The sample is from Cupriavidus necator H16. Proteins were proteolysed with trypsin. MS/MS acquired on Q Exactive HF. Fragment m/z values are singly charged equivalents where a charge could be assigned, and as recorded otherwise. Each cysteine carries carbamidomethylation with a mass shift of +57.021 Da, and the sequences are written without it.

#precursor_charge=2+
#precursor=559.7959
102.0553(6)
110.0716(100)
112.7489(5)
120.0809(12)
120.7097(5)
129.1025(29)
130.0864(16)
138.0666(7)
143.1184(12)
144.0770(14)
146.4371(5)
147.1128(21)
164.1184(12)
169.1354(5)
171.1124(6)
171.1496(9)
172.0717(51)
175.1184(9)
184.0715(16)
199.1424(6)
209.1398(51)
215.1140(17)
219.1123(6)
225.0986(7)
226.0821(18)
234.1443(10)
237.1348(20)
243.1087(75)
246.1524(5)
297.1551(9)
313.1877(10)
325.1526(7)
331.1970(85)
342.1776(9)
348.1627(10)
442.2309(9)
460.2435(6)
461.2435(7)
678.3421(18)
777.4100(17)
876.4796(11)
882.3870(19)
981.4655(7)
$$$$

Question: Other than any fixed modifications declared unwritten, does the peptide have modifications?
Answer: No, there is none to report.

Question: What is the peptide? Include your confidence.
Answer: NGAVVAFEPSK, 99%

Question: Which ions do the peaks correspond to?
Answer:
| m/z | ion |
|---|---|
| 147.1128 | y1 |
| 234.1443 | y2 |
| 331.1970 | y3 |
| 460.2435 | y4 |
| 678.3421 | y6 |
| 777.4100 | y7 |
| 876.4796 | y8 |
| 172.0717 | b2 |
| 243.1087 | b3 |
| 342.1776 | b4 |
| 129.1025 | y1-H2O |
| 130.0864 | y1-NH3 |
| 313.1877 | y3-H2O |
| 442.2309 | y4-H2O |
| 225.0986 | b3-H2O |
| 226.0821 | b3-NH3 |
| 325.1526 | b4-NH3 |
| 144.0770 | a2 |
| 215.1140 | a3 |
| 143.1184 | internal-AV-CO |
| 171.1124 | internal-AV |
| 171.1496 | internal-VV-CO |
| 199.1424 | internal-VV |
| 219.1123 | internal-AF |
| 102.0553 | imm(E) |
| 120.0809 | imm(F) |

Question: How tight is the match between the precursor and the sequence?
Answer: Theoretical m/z = 559.7957, thus error = +0.4 ppm.

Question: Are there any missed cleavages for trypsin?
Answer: No site was missed.

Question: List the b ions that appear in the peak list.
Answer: b2, b3 and b4.

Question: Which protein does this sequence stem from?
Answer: Ribonucleoside-diphosphate reductase (nrdA, Q0K6R1), residues 42 to 52.